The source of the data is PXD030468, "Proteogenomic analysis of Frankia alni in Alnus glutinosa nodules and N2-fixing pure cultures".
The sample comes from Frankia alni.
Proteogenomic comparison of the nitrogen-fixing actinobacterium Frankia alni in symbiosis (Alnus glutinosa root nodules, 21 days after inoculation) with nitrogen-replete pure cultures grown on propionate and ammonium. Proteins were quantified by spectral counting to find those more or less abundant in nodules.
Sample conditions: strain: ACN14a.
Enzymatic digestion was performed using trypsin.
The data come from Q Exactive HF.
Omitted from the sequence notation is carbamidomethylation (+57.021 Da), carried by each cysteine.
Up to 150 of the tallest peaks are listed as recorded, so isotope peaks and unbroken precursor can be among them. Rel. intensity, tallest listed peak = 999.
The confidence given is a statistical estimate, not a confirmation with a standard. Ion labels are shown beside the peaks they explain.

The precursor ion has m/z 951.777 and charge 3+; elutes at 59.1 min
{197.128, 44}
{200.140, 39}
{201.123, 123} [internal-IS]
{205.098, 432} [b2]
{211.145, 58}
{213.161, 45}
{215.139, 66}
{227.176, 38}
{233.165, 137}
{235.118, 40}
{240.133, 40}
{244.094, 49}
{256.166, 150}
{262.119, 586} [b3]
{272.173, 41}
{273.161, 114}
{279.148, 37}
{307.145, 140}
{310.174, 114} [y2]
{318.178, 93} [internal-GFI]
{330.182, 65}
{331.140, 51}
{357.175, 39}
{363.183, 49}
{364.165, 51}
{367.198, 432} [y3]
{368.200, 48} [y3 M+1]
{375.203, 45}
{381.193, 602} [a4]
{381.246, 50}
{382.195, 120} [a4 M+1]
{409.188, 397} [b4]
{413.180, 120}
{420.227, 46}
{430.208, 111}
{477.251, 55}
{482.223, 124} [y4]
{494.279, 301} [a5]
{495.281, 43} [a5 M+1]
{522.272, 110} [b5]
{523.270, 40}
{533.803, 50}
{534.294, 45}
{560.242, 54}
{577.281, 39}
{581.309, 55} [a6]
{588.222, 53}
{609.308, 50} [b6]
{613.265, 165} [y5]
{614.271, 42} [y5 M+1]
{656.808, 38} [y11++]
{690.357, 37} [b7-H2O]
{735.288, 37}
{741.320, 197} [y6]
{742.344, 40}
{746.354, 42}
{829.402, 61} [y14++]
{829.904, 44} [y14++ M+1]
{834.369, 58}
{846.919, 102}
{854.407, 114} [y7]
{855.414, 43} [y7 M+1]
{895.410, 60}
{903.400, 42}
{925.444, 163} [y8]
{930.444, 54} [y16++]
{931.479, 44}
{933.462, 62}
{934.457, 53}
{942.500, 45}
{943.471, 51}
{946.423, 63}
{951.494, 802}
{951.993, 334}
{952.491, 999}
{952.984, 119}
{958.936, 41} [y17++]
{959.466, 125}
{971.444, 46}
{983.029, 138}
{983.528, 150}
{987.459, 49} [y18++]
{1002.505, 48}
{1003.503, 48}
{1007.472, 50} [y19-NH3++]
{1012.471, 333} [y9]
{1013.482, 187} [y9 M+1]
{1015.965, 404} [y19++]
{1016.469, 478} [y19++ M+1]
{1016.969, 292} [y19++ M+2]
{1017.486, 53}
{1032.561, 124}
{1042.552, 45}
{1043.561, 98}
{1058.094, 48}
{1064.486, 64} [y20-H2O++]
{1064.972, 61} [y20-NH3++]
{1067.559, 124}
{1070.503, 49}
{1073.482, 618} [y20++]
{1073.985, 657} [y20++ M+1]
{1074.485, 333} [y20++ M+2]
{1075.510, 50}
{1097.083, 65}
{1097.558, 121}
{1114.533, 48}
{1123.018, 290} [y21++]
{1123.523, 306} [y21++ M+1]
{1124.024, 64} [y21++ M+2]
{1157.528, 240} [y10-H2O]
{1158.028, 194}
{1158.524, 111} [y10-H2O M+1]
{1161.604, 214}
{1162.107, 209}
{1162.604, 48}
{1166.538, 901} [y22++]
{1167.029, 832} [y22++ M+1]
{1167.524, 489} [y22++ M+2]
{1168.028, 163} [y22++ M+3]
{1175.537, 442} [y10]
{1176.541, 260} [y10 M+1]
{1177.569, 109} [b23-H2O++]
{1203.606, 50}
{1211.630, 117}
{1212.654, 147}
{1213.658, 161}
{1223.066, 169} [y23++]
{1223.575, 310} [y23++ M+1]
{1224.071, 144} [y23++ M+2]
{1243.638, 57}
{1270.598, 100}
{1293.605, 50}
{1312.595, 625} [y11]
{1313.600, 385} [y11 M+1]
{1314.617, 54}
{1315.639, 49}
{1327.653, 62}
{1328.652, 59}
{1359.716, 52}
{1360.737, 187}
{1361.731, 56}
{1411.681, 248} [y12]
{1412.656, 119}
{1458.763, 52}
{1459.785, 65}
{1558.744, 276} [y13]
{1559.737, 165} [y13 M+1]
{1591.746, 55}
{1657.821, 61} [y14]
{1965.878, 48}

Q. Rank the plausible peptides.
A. GFGFISVDGGGSDVFVHYSAIQMDGYK (99%)

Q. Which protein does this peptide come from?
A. Cold-shock protein nucleic acid-binding domain (cspD, Q0RT26), residues 14 to 40.

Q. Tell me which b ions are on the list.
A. b2, b3, b4, b5 and b6.

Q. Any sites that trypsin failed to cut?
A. There are none.